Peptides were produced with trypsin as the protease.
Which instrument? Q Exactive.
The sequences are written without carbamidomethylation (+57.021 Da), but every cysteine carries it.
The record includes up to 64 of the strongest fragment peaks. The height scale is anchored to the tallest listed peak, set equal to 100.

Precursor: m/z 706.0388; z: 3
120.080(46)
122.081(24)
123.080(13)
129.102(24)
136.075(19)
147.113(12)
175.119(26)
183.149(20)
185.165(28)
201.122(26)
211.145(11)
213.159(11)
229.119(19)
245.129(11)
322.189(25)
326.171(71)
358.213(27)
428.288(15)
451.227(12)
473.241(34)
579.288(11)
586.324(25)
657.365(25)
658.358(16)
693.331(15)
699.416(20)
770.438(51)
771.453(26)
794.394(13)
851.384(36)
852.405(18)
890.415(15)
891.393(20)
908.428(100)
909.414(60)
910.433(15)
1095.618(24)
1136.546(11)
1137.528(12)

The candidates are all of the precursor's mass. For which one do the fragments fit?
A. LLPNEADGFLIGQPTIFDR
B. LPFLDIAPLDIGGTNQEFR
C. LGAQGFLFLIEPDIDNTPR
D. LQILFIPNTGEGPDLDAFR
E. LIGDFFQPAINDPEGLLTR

Choose B, LPFLDIAPLDIGGTNQEFR. b and y ion matches: 2 for A, 15 for B, 1 for C, 2 for D and 1 for E.

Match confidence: near certain, 99%
Peak annotations: 908.428 [y8] | 326.171 [int(PLD)] | 770.438 [b7] | 120.080 [F immonium] | 851.384 [y7] | 473.241 [int(PFLD)] | 358.213 [b3] | 175.119 [y1] | 201.122 [int(LD-CO)] | 657.365 [int(PFLDIA)] | 322.189 [y2] | 586.324 [b5] | 1095.618 [b10] | 699.416 [b6] | 891.393 [y8-NH3] | 183.149 [a2] | 229.119 [int(LD)] | 890.415 [y8-H2O] | 693.331 [y5] | 794.394 [y6] | 451.227 [y3] | 211.145 [b2] | 579.288 [y4] | 1136.546 [y10] | 245.129 [int(PF)]